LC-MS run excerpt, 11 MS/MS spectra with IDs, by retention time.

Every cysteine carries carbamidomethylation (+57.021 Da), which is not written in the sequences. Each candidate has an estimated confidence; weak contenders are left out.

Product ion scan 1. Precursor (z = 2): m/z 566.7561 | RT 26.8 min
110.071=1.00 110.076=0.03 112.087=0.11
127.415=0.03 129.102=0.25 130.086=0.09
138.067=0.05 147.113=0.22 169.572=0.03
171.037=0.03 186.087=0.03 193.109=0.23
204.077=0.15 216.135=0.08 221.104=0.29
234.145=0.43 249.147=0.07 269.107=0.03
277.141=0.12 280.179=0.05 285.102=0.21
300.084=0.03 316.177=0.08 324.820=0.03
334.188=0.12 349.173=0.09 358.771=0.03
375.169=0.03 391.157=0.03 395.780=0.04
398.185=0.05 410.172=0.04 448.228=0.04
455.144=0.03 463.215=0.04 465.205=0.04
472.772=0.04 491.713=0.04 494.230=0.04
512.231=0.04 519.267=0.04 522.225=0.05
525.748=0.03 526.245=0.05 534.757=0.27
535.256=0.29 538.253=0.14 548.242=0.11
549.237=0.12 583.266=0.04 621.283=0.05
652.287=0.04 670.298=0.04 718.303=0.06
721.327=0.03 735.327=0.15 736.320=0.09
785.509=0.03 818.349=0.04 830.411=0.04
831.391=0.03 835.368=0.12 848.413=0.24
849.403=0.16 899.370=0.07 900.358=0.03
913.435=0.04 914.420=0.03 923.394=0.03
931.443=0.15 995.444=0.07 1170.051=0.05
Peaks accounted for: y1 +K (147.113); y2 +S (234.145); y3 +D (349.173); y4 +N (463.215); y6 +AS (621.283); y7 +N (735.327); y8 +I (848.413); y9 +M[Oxidation] (995.444); b2 +HM[Oxidation] (285.102); b3 +I (398.185); b4 +N (512.231); b5 +A (583.266); b6 +S (670.298); b8 +ND (899.370); y1-H2O (129.102); y1-NH3 (130.086); y2-H2O (216.135); y7-NH3 (718.303); y8-NH3 (831.391); y9-CH4SO (931.443); b2-CH4SO (221.104); b3-CH4SO (334.188); b4-CH4SO (448.228); b5-CH4SO (519.267); b6-H2O (652.287); b8-CH4SO (835.368); precursor-CH4SO^2+ (534.757); int NA (186.087); int M[Oxidation]IN (375.169); immonium H (110.071); precursor-CH4SO^2+ isotope (535.256)
Proposed peptide: HM[Oxidation]INASNDSK
P(correct): 0.99

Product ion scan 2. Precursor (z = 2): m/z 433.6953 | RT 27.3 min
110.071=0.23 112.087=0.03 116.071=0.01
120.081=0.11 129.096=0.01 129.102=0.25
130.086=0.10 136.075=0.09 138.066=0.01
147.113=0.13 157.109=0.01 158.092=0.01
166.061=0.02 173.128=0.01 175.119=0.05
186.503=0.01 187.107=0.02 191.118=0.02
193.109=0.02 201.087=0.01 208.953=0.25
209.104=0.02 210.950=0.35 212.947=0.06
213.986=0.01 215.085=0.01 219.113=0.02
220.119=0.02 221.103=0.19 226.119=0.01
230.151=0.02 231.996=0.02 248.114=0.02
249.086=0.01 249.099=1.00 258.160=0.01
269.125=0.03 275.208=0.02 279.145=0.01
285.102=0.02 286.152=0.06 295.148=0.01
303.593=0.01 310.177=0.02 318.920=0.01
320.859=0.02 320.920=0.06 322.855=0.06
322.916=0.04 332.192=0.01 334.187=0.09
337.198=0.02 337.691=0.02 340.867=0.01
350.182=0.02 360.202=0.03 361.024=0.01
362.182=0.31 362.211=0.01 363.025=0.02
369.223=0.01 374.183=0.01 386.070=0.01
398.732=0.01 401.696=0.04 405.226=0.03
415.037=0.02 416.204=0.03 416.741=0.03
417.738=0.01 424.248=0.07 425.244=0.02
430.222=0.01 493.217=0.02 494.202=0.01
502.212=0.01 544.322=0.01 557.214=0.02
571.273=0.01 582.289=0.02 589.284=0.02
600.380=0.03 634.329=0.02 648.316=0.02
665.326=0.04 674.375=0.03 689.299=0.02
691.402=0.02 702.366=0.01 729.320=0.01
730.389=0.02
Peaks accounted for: y1 +K (147.113); y2 +Y (310.177); y5 +GTN (582.289); y6 +M[Oxidation] (729.320); b2 +HM[Oxidation] (285.102); b5 +GTN (557.214); y1-H2O (129.102); y1-NH3 (130.086); y6-CH4SO (665.326); b2-CH4SO (221.103); b5-CH4SO (493.217); precursor-CH4SO^2+ (401.696); immonium H (110.071); immonium Y (136.075)
Proposed peptide: HM[Oxidation]GTNYK
P(correct): 0.90

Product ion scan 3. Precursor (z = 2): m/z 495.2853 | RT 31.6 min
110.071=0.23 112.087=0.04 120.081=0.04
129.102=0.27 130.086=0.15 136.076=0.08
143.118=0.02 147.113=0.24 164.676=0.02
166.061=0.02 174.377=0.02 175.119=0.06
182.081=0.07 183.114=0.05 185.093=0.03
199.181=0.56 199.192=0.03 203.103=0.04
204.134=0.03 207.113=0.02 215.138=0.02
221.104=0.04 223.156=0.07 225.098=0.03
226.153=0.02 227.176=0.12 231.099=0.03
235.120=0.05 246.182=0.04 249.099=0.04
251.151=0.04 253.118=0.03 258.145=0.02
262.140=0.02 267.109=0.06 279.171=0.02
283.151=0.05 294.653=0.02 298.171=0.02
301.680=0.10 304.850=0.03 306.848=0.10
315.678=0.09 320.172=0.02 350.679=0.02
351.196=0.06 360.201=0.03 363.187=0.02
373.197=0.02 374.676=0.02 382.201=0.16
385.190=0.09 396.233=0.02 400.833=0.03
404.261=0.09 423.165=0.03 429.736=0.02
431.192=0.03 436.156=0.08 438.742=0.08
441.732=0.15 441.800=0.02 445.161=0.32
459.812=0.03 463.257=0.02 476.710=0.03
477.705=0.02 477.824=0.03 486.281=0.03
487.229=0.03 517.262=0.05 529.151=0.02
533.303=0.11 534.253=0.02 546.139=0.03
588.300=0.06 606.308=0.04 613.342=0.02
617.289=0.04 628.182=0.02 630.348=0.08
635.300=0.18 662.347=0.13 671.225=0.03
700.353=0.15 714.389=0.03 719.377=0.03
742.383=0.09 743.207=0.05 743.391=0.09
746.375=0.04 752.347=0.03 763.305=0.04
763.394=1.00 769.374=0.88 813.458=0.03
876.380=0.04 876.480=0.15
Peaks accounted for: y1 +K (147.113); y3 +TR (404.261); y4 +E (533.303); y5 +E (662.347); y6 +T (763.394); y6^2+ (382.201); y7 +I (876.480); y7^2+ (438.742); b2 +II (227.176); y1-H2O (129.102); y1-NH3 (130.086); y6-H2O^2+ (373.197); y7-H2O^2+ (429.736); a2 (199.181); precursor-H2O^2+ (486.281); immonium R-NH3 (112.087)
Proposed peptide: IITEETRK
P(correct): 0.99

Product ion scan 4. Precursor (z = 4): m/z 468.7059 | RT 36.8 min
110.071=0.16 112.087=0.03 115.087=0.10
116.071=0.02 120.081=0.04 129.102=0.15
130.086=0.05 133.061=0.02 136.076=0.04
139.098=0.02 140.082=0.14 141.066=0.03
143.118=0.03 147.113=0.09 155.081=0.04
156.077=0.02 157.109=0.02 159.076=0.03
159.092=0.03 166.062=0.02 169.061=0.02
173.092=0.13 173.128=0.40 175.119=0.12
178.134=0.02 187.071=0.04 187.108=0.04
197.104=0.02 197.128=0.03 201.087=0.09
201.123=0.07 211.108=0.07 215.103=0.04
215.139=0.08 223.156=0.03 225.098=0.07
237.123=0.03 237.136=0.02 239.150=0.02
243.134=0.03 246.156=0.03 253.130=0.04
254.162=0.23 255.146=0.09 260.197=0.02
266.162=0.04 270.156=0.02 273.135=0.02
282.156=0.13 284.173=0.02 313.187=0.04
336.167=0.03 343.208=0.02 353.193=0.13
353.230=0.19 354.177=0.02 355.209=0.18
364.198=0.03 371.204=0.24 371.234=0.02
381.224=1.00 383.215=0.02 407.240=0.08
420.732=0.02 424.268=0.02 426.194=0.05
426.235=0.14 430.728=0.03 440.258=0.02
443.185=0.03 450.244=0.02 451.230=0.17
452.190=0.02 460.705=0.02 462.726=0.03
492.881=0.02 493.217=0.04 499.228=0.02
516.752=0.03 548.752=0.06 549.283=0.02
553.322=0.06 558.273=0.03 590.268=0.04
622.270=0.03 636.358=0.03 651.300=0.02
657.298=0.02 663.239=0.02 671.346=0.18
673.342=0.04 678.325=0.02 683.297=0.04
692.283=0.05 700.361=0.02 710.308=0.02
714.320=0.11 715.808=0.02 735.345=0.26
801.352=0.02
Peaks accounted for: y1 +R (175.119); y2 +A (246.156); y3 +H (383.215); y5 +GL (553.322); y6 +M[Oxidation] (700.361); y8^2+ +SH (462.726); y10^2+ +GD (548.752); y11^2+ +M[Oxidation] (622.270); b2 +AE (201.087); y1-H2O (157.109); y6-CH4SO (636.358); y8-CH4SO^2+ (430.728); y10-CH4SO^2+ (516.752); y11-CH4SO^2+ (590.268); a2 (173.092); immonium H (110.071); immonium R-NH3 (112.087)
Proposed peptide: AEIEGEM[Oxidation]GDSHM[Oxidation]GLHAR
P(correct): 0.90

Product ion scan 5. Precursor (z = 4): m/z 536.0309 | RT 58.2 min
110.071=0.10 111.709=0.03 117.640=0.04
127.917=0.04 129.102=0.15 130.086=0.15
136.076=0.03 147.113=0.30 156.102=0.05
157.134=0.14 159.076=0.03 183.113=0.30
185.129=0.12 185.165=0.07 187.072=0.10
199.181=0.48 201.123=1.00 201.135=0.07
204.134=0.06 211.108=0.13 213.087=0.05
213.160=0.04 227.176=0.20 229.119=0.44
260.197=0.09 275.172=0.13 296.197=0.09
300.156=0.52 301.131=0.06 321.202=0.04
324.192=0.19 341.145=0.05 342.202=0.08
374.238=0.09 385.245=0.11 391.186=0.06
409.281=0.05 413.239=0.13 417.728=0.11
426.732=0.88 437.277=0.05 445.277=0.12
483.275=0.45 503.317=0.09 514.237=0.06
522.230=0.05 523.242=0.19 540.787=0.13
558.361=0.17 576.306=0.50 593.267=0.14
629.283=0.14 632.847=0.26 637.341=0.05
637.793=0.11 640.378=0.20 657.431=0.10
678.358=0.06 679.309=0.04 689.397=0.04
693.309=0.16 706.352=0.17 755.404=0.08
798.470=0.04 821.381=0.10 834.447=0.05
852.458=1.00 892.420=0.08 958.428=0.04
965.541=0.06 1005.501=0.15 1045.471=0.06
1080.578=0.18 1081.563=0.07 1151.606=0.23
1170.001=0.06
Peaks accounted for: y1 +K (147.113); y2 +G (204.134); y3 +A (275.172); y4 +V (374.238); y5 +A (445.277); y6 +I (558.361); y7 +V (657.431); b2 +HY (301.131); b6^2+ (391.186); b8 +YT (1045.471); b8^2+ (523.242); b10^2+ +PD (629.283); b11^2+ +Q (693.309); y1-H2O (129.102); y1-NH3 (130.086); b8-H2O^2+ (514.237); immonium H (110.071); immonium Y (136.076)
Proposed peptide: HYLETHYTPDQVVIAVAGK
P(correct): 0.99

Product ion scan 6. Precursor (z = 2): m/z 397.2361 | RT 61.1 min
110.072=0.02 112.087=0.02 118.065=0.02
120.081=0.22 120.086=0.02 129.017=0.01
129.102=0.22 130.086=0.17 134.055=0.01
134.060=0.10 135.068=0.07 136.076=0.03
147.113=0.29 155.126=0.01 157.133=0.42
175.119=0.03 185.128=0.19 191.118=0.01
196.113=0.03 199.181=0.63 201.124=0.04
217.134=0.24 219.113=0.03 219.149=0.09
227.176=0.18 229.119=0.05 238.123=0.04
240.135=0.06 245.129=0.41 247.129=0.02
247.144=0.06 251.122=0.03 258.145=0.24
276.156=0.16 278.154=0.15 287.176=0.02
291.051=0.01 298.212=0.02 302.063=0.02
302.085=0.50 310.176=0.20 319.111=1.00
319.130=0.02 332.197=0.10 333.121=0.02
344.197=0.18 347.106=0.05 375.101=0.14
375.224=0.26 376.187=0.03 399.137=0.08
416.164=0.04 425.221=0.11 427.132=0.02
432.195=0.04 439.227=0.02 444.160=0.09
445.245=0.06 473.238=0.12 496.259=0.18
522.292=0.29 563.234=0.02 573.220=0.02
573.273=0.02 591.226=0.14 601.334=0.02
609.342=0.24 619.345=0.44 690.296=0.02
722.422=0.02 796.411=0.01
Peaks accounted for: y1 +K (147.113); y2 +M (278.154); y3 +F (425.221); y4 +A (496.259); y5 +I (609.342); y6 +L (722.422); b2 +AL (185.128); b3 +I (298.212); y1-H2O (129.102); y1-NH3 (130.086); a2 (157.133); int IAF (332.197); immonium F (120.081)
Proposed peptide: ALIAFMK
P(correct): 0.99

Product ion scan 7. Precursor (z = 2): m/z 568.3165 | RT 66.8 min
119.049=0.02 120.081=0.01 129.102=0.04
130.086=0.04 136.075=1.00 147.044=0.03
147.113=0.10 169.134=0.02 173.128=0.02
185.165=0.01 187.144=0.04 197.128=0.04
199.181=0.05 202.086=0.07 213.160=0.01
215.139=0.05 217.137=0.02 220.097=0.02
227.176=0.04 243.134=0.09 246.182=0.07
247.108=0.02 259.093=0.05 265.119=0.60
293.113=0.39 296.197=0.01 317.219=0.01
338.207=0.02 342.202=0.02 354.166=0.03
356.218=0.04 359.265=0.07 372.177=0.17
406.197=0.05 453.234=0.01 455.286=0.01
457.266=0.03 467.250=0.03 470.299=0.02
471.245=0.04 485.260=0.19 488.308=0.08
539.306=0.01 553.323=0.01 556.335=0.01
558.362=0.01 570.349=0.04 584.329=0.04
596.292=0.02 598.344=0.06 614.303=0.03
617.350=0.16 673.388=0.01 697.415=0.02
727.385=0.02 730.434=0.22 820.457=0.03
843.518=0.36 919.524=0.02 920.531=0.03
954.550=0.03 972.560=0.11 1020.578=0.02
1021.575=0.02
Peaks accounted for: y1 +K (147.113); y2 +V (246.182); y3 +L (359.265); y4 +E (488.308); y5 +E (617.350); y6 +L (730.434); y7 +L (843.518); y8 +E (972.560); b2 +YE (293.113); b3 +L (406.197); y1-H2O (129.102); y1-NH3 (130.086); y4-H2O (470.299); y8-H2O (954.550); a2 (265.119); int LV-CO (185.165); int LL-CO (199.181); int LV (213.160); int EL-CO (215.139); int LL (227.176); int EL (243.134); int EE (259.093); int ELL-H2O (338.207); int ELV (342.202); int LEE-H2O (354.166); int ELL (356.218); int LEE (372.177); int EELV (471.245); int ELLE (485.260); immonium Y (136.075)
Proposed peptide: YELLEELVK
P(correct): 0.99

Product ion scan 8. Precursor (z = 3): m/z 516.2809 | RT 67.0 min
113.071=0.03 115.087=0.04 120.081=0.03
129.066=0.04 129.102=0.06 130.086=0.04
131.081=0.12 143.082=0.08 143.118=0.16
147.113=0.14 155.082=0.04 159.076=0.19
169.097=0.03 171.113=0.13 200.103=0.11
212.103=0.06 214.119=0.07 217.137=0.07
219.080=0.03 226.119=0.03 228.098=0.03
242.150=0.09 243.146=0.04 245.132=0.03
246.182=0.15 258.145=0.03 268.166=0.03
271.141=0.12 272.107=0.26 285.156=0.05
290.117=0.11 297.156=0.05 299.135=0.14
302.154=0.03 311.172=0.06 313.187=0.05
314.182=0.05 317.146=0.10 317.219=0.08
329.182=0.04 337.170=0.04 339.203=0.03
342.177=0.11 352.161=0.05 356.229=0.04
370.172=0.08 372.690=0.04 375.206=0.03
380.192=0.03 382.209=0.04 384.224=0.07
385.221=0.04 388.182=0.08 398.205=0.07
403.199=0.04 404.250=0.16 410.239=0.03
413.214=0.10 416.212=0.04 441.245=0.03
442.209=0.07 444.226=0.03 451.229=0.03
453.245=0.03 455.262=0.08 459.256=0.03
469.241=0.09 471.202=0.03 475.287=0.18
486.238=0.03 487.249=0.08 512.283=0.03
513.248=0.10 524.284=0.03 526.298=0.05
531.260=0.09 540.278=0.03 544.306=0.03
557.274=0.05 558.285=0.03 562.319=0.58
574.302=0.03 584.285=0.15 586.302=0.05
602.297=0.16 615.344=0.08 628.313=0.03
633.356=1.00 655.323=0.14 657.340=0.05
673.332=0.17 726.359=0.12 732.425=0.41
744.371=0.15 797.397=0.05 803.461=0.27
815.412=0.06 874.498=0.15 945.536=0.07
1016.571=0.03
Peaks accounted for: y1 +K (147.113); y2 +V (246.182); y3 +A (317.219); y4 +S (404.250); y5 +A (475.287); y6 +S (562.319); y7 +A (633.356); y8 +V (732.425); y9 +A (803.461); y10 +A (874.498); y11 +A (945.536); y12 +A (1016.571); y13^2+ +A (544.306); b2 +AS (159.076); b3 +M (290.117); b4 +L (403.199); b6 +GA (531.260); b7 +A (602.297); b8 +A (673.332); b9 +A (744.371); b10 +A (815.412); y1-H2O (129.102); y1-NH3 (130.086); y7-H2O (615.344); b3-H2O (272.107); b5-H2O (442.209); b6-H2O (513.248); b7-H2O (584.285); b8-H2O (655.323); b9-H2O (726.359); b10-H2O (797.397); a2 (131.081); a4 (375.206); a7 (574.302); int AA-CO (115.087); int GA (129.066); int AA (143.082); int LG-CO (143.118); int LG (171.113); int GAA (200.103); int AAA (214.119); int ML-CO (217.137); int SM (219.080); int LGA (242.150); int ML (245.132); int VAS (258.145); int GAAA (271.141); int AAAA (285.156); int MLG (302.154); int LGAA (313.187); int ASAS (317.146); int AVAS (329.182)
Proposed peptide: ASMLGAAAAAVASASAVK
P(correct): 0.99

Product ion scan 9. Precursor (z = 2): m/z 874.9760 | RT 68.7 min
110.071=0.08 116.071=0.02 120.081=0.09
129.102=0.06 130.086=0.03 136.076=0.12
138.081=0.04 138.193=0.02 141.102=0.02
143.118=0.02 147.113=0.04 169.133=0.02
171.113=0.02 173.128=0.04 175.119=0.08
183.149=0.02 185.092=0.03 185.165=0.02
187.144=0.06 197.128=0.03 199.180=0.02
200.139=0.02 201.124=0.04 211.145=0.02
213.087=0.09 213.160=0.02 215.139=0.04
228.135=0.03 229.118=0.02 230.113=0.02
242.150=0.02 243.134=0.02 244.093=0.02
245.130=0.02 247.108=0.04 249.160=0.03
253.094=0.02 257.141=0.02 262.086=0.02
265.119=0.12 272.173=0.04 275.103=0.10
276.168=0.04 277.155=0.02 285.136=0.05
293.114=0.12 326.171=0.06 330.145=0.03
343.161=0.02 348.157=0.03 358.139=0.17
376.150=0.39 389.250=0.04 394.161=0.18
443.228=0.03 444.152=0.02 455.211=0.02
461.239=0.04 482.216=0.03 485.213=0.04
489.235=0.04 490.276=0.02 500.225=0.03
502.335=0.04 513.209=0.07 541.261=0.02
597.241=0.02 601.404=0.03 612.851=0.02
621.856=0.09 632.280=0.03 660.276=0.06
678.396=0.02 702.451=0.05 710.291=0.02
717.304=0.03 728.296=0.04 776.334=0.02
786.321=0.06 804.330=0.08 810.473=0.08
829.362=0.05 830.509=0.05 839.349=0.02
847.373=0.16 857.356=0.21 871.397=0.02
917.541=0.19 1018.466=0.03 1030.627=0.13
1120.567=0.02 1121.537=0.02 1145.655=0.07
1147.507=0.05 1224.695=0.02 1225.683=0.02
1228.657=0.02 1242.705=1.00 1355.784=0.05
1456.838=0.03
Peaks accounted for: y1 +R (175.119); y2 +T (276.168); y3 +I (389.250); y4 +I (502.335); y5 +V (601.404); y6 +T (702.451); y7 +Q (830.509); y8 +S (917.541); y9 +I (1030.627); y10 +D (1145.655); y11 +P (1242.705); y11^2+ (621.856); y12 +L (1355.784); y12^2+ (678.396); y13 +T (1456.838); b2 +EY (293.114); b3 +T (394.161); y11-H2O (1224.695); y11-NH3 (1225.683); y11-H2O^2+ (612.851); b2-H2O (275.103); b3-H2O (376.150); b4-H2O (489.235); a2 (265.119); int IS-CO (173.128); int LP-CO (183.149); int PD-CO (185.092); int VI-CO (185.165); int TL-CO (187.144); int TL-H2O (197.128); int IS (201.124); int LP (211.145); int PD (213.087); int VI (213.160); int TL (215.139); int DI (229.118); int QT (230.113); int LPD (326.171); int PDISQ (541.261); immonium Y (136.076)
Proposed peptide: EYTLPDISQTVIITR
P(correct): 0.99

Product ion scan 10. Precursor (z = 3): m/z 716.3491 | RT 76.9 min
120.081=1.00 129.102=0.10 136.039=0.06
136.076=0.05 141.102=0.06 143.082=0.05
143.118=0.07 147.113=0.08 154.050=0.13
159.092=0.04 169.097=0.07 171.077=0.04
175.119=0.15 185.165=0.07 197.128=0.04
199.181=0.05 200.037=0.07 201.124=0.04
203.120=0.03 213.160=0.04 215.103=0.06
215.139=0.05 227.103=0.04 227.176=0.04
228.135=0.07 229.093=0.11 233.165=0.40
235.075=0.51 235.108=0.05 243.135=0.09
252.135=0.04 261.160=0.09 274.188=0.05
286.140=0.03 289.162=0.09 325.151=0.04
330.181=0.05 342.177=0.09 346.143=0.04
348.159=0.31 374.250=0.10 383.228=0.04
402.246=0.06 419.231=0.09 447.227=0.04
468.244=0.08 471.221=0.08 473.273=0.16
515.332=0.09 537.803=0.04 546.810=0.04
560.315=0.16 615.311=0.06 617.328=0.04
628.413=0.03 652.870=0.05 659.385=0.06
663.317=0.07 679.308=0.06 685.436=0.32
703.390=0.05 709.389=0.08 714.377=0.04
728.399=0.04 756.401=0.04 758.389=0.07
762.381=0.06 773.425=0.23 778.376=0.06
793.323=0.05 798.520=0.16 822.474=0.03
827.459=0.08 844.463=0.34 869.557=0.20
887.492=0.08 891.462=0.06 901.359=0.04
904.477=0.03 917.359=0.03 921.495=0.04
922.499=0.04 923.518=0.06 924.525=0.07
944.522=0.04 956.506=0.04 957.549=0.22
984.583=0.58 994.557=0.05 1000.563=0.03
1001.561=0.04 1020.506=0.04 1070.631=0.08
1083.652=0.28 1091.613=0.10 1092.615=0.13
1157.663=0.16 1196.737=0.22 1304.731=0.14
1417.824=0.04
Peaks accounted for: y1 +R (175.119); y2 +V (274.188); y5 +EM[Oxidation]E (679.308); y6 +V (778.376); y7 +L (891.462); y8 +E (1020.506); b2 +VD (215.103); b3 +M (346.143); b8 (901.359); y5-CH4SO (615.311); y6-CH4SO (714.377); y7-CH4SO (827.459); y8-CH4SO (956.506)
Proposed peptide: VDMVDDPELLELVEM[Oxidation]EVR
P(correct): 0.90

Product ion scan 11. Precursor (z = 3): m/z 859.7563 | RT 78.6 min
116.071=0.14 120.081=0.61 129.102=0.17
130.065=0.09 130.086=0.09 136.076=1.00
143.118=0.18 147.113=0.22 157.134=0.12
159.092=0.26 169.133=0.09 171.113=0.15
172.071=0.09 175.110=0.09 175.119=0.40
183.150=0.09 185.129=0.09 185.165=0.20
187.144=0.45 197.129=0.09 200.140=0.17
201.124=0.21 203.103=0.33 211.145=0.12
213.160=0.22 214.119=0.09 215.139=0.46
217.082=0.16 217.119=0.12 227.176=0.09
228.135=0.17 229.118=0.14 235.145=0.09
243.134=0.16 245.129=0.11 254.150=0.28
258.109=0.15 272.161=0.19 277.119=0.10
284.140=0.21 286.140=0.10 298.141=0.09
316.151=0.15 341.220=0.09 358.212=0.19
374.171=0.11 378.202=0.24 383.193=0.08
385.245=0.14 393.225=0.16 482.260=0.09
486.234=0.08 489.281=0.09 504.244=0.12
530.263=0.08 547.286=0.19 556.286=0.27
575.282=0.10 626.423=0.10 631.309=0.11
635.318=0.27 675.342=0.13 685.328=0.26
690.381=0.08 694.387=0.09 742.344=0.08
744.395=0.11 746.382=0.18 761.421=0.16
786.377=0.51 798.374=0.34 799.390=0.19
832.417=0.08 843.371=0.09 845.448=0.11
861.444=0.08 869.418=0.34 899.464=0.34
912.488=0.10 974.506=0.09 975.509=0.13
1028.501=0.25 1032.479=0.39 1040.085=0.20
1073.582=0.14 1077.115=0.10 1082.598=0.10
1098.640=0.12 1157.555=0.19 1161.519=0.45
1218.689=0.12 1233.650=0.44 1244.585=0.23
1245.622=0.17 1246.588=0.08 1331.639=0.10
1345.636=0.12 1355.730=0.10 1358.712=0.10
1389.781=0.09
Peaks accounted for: y1 +R (175.119); y3 +FA (393.225); y4 +Y (556.286); y5 +E (685.328); y6 +T (786.377); y7 +L (899.464); y8 +E (1028.501); y9 +E (1157.555); y10 +S (1244.585); y11 +T (1345.636); b2 +TL (215.139); b3 +Y (378.202); b7 (761.421); b2-H2O (197.129); b6-NH3 (631.309); b7-NH3 (744.395); a2 (187.144); immonium F (120.081); immonium Y (136.076); immonium W (159.092)
Proposed peptide: TLYVGNLPWSTTSEELTEYFAR
P(correct): 0.99

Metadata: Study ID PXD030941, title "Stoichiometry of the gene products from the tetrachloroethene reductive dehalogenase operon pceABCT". In terms of species, the sample is from Dehalobacter restrictus. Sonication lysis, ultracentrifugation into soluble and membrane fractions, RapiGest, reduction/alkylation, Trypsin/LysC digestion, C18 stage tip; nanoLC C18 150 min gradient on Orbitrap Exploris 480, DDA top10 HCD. Proteins were cut into peptides with trypsin. Peptides were fragmented with HCD and the spectra were recorded on Orbitrap Exploris 480.